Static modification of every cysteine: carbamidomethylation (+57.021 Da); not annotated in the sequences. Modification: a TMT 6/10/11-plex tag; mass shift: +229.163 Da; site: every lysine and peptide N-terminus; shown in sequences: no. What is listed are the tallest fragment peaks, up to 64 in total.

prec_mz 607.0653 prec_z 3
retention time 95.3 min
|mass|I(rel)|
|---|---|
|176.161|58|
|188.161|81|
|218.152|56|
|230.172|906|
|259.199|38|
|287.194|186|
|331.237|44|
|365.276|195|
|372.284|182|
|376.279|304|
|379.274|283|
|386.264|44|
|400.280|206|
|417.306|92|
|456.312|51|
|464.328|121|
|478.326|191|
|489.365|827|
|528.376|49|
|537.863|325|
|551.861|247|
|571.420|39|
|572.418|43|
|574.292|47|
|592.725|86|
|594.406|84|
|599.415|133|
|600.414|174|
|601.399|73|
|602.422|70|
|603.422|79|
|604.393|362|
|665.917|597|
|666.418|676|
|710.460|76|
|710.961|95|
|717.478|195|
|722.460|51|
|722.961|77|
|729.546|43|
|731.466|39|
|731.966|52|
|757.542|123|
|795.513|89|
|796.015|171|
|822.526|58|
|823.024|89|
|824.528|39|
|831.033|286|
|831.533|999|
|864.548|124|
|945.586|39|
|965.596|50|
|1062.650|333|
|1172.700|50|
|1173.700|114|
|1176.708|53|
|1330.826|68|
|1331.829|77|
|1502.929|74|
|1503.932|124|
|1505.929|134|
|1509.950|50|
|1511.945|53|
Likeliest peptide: GIKPTFIDLK (confidence 99%)
Formula: C78[13C]12H150N15[15N]3O20 | Monoisotopic mass: 1818.1587 Da | Mass error: +8.4 ppm | Matched intensity: 59% | Backbone bonds with an ion: 9 of 9 | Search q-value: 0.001 | Protein: DegT/DnrJ/EryC1/StrS aminotransferase (Dhaf_1037, B8FZM3) | Protein's organism: Desulfitobacterium hafniense | Precursor neutral mass: 1818.174 Da | Residues whose order the peaks leave open: none
Identified fragments:
m/z 376.279: y1
m/z 489.365: y2
m/z 604.393: y3
m/z 717.478: y4
m/z 864.548: y5
m/z 965.596: y6
m/z 1062.650: y7
m/z 710.460: y8^2
m/z 287.194: b1
m/z 400.280: b2
m/z 757.542: b3
m/z 379.274: b3^2
m/z 478.326: b5^2
m/z 551.861: b6^2
m/z 1330.826: b8
m/z 665.917: b8^2
m/z 722.460: b9^2
m/z 259.199: a1
m/z 372.284: a2
m/z 729.546: a3
m/z 574.292: int. PTFID
m/z 230.172: tag ion
m/z 666.418: b8^2 M+1
m/z 710.961: y8^2 M+1
m/z 722.961: b9^2 M+1
m/z 1331.829: b8 M+1

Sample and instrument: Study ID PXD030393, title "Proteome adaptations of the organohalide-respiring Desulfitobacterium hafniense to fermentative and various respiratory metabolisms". The sample was prepared from Desulfitobacterium hafniense DCB-2. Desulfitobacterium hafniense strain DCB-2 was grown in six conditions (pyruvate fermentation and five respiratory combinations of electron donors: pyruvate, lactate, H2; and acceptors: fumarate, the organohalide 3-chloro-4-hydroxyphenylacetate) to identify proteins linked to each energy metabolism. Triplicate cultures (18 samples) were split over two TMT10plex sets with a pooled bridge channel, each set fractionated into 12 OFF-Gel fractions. Sample details: strain: DCB-2; material: cells; extract: OFF-Gel peptide fraction; fraction: 11. Proteins were digested with trypsin. The peptide ions were fragmented by HCD; the mass spectrometer was Orbitrap Fusion Lumos.